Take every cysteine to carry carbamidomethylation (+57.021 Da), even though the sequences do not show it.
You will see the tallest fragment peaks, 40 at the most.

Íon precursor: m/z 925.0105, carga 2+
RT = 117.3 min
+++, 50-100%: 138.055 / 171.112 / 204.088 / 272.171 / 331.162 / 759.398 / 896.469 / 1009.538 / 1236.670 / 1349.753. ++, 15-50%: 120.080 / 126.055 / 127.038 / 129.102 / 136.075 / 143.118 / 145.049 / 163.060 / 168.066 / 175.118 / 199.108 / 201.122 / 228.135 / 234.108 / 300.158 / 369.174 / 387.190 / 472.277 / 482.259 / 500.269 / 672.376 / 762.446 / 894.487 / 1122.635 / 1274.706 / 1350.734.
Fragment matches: 143.118 -> a2, 171.112 -> b2, 175.118 -> y1, 201.122 -> internal-SI, 228.135 -> internal-IN, 272.171 -> y2, 300.158 -> b3, 369.174 -> b4-H2O, 387.190 -> b4, 472.277 -> a5, 482.259 -> b5-H2O, 500.269 -> b5, 672.376 -> y6, 759.398 -> y7, 896.469 -> y8, 1009.538 -> y9, 1122.635 -> y10, 1236.670 -> y11, 1349.753 -> y12
Leading candidate: GLESIINIIHSSLAEPR
Est. probability: 0.99
Lower-ranked matches: none close
Calculated mass: 1848.0105 Da
Mass error: -2.2 ppm
Matched intensity: 61%
Bond coverage: 12 of 16
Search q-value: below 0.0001
Neutral mass: 1848.006 Da
Order not fixed by the main ion series: G1-L2, S12-E15

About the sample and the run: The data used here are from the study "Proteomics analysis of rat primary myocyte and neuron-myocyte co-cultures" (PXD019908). Sample organism: Rattus norvegicus. The protease used was trypsin. The instrument used was Q Exactive.